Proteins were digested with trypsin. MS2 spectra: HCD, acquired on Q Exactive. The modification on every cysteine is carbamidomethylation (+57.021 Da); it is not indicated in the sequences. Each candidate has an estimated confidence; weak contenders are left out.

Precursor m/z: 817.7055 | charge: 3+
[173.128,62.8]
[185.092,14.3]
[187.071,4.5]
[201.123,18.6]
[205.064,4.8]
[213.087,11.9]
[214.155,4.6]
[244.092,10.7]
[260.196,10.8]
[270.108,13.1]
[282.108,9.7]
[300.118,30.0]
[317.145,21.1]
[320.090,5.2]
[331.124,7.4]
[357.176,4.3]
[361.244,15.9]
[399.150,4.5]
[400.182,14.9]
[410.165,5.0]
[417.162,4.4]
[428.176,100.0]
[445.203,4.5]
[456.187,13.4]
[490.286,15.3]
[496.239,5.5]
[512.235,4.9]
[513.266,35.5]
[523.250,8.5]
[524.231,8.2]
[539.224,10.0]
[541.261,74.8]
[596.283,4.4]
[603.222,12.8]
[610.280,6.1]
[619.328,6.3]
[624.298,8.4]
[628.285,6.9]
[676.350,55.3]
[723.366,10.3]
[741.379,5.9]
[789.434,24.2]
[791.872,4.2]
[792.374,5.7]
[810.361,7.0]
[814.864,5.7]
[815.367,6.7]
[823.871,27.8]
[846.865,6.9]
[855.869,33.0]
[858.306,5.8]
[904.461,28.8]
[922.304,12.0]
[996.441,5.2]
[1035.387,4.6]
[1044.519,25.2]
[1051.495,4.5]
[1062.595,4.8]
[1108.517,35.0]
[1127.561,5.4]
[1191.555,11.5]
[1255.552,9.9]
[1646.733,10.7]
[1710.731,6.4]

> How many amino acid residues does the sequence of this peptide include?
Residues: 22.

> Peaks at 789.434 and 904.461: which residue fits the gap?
Spacing 115.027 -> aspartate (D), residue mass 115.027.

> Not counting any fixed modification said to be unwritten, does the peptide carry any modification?
Yes, report oxidation on M12 and oxidation on M14.

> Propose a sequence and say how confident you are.
TVPSDQIPDGWM(+15.99)GM(+15.99)DIGEETIK
Match confidence: high, 99%
Close rivals: nothing close

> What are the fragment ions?
173.128 a2
201.123 b2
260.196 y2
270.108 internal PDG
282.108 internal PSD-18
300.118 internal PSD
320.090 internal GM(+15.99)D
331.124 internal SDQ
357.176 internal DQI
361.244 y3
417.162 internal GEET
428.176 internal PSDQ
456.187 internal PDGW
490.286 y4
541.261 internal PSDQI
603.222 internal PDGWM(+15.99)
610.280 b6-18
619.328 y5
676.350 y6
723.366 b7-18
741.379 b7
789.434 y7
823.871 y15-64^2
846.865 y15-18^2
855.869 y15^2
904.461 y8
1044.519 y10-64
1051.495 y9
1108.517 y10
1191.555 y11-64
1255.552 y11
1646.733 y15-64
1710.731 y15